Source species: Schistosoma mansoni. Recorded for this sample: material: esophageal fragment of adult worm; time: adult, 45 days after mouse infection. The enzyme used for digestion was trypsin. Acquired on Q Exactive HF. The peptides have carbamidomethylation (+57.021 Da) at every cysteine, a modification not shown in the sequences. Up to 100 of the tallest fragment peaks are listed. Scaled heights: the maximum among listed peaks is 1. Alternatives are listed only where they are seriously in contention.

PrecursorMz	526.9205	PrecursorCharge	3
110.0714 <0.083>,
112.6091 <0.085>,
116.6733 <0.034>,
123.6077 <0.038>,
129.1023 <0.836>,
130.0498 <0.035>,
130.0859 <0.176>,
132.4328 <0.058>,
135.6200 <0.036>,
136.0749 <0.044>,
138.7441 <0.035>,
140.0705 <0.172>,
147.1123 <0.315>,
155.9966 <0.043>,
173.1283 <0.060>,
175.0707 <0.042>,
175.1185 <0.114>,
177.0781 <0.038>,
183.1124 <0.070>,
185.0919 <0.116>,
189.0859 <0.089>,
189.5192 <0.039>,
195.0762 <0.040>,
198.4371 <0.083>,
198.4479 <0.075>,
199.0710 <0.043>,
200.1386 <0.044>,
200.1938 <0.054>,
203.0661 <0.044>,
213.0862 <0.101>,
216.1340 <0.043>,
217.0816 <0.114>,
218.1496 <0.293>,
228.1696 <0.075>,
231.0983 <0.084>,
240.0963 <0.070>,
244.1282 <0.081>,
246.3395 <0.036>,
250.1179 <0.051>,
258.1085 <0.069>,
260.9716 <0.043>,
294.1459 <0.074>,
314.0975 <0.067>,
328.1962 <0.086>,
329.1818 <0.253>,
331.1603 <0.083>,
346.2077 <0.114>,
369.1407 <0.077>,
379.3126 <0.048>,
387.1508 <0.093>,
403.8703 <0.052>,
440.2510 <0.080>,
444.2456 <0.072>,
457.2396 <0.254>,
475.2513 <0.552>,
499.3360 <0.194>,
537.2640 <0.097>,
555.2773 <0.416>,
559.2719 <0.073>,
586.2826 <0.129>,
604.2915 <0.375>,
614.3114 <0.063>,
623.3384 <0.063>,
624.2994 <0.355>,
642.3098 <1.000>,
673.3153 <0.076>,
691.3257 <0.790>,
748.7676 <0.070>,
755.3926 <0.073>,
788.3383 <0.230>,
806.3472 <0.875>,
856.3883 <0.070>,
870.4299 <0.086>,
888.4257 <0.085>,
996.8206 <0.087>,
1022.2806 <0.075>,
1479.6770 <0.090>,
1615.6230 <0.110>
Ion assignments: {"y1 +K": 147.1123, "y2 +A": 218.1496, "y3 +Q": 346.2077, "y4 +E": 475.2513, "y5 +E": 604.2915, "y6 +S": 691.3257, "y7 +D": 806.3472, "b2 +ET": 231.0983, "b8": 888.4257, "y1-H2O": 129.1023, "y1-NH3": 130.0859, "y2-H2O": 200.1386, "y3-H2O": 328.1962, "y3-NH3": 329.1818, "y4-H2O": 457.2396, "y5-H2O": 586.2826, "y6-H2O": 673.3153, "y7-H2O": 788.3383, "b2-H2O": 213.0862, "b4-H2O": 440.2510, "b5-H2O": 555.2773, "b6-H2O": 642.3098, "b7-H2O": 755.3926, "b8-H2O": 870.4299, "int DS-CO": 175.0707, "int SE-CO": 189.0859, "int SE-H2O": 199.0710, "int DS": 203.0661, "int KD-CO": 216.1340, "int SE": 217.0816, "int VK": 228.1696, "int EQ-H2O": 240.0963, "int KD": 244.1282, "int EQ": 258.1085, "int KDS": 331.1603, "int EEQ-H2O": 369.1407, "int EEQ": 387.1508, "int TVKD": 444.2456}
Best match: ETVKDSLDSEEQAK
Reliability: 99%
PTMs: none
Error: -1.5 ppm
Bond coverage: 8 of 13
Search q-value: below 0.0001